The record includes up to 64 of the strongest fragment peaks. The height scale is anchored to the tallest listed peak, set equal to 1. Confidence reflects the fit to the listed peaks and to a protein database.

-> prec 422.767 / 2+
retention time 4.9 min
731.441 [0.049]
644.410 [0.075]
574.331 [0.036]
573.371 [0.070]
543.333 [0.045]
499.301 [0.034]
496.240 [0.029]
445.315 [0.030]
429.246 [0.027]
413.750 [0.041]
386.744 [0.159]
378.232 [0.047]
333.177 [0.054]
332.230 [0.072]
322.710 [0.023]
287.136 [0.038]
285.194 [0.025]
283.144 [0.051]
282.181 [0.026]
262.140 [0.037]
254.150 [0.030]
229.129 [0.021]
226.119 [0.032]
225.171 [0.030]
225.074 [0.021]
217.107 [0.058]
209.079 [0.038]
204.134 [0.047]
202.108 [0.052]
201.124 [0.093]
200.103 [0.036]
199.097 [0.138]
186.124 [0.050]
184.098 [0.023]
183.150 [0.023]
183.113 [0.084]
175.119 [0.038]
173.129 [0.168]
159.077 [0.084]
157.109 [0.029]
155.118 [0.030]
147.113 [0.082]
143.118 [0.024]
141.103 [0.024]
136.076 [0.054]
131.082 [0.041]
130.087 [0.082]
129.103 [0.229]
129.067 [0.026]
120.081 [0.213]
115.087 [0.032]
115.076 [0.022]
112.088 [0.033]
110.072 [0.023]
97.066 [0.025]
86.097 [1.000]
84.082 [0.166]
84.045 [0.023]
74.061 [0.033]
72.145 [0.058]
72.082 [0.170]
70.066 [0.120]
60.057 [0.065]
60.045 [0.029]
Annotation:
147.113	y1
332.230	y2
445.315	y3
573.371	y5
644.410	y6
322.710	y6^2
731.441	y7
201.124	b2
129.103	y1-18
130.087	y1-17
183.113	b2-18
254.150	b3-18
173.129	a2
200.103	internal-AGA
287.136	internal-SAGA
60.045	imm S
84.082	imm K-17
86.097	imm L/I
Shortlist:
1. LSAGALK[Carbamidomethyl]K (prob. 75%)
Neutral mass: 843.519 Da

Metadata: Sample source (organism): Nitrospira moscoviensis. Digestion of the proteins employed trypsin. MS used: Q Exactive.